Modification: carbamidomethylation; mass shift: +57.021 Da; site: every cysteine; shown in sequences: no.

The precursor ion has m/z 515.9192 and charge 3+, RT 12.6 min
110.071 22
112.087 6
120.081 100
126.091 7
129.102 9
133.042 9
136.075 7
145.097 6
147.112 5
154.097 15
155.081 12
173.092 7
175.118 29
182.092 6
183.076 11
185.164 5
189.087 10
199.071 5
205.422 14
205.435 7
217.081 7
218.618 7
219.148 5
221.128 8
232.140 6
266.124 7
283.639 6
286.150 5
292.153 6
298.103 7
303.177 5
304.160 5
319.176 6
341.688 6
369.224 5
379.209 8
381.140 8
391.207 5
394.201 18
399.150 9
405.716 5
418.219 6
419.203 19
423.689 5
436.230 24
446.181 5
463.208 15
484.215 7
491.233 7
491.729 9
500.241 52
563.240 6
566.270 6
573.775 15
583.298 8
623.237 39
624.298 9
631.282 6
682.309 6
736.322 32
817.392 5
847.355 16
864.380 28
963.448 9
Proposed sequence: [+42.0106]-KGAHFVQLCCQR
Reliability: probable
Not ruled out: nothing close
PTMs: acetylation on the N-terminus
Formula: C65H104N22O18S2
Error: +1.1 ppm
Matched intensity: 55%
Bond coverage: 8 of 11
Stretches of unproven order: K1-H4
Ion assignments: 110.071 is Imm-H, 112.087 is Imm-R-NH3, 120.081 is Imm-F, 133.042 is Imm-C(cam), 175.118 is y1, 218.618 is b4^2+, 266.124 is internal GAH, 283.639 is b5-NH3^2+, 286.150 is y2-NH3, 292.153 is b5^2+, 303.177 is y2, 341.688 is b6^2+, 405.716 is b7^2+, 418.219 is b4-H2O, 419.203 is b4-NH3, 436.230 is b4, 446.181 is y3-NH3, 463.208 is y3, 566.270 is b5-NH3, 583.298 is b5, 623.237 is y4, 736.322 is y5, 847.355 is y6-NH3, 864.380 is y6, 963.448 is y7

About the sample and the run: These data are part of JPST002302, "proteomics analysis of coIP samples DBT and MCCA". The sample was prepared from Mus musculus. Heart lysates in RIPA buffer immunoprecipitated with anti-DBT, anti-MCCA or IgG on protein G beads; tryptic peptides analysed label-free by nanoLC C18 on Q Exactive HF, positive ESI, data-dependent acquisition. Sample details: treatment: anti-MCCA antibody pull-down. The digesting enzyme was trypsin. Fragmentation by HCD.